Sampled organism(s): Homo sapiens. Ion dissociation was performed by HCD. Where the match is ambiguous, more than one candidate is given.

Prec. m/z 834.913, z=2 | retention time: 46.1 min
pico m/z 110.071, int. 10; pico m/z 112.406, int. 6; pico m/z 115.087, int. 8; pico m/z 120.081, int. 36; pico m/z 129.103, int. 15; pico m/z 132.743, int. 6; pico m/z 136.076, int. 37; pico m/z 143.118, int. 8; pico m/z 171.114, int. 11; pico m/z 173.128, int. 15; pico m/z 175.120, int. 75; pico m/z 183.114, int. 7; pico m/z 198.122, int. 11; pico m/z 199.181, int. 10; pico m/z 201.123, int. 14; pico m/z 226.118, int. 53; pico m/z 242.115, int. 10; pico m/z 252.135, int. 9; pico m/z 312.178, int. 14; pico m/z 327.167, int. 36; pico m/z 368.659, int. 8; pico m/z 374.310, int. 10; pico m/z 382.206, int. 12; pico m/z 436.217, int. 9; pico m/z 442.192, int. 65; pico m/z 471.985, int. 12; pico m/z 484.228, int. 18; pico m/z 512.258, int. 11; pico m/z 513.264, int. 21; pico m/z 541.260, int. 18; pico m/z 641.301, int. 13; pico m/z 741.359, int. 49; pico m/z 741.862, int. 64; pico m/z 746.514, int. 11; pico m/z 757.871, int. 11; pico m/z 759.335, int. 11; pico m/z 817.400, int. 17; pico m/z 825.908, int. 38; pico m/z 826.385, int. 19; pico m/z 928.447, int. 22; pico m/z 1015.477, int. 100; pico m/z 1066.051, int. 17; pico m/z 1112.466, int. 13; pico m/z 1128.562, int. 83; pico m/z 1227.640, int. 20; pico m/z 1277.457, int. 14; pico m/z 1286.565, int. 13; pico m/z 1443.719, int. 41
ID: PQTDVLSSSLEAEHR (very strong, 99%)
Modified residues: none | Elemental formula: C69H113N21O27 | Matched intensity: 59% | Backbone bonds with an ion: 10 of 14 | Organism: Homo sapiens | Measured neutral mass: 1667.811 Da
Interpreted peaks: y1 = 175.120, y2 = 312.178, y4 = 512.258, y5 = 641.301, y8 = 928.447, y9 = 1015.477, y10 = 1128.562, y11 = 1227.640, y13 = 1443.719, b2 = 226.118, b3 = 327.167, b4 = 442.192, b5 = 541.260, a2 = 198.122, a5 = 513.264, parent-H2O(2+) = 825.908, internal LS-CO = 173.128, internal LS-H2O = 183.114, internal LS = 201.123, Imm-H = 110.071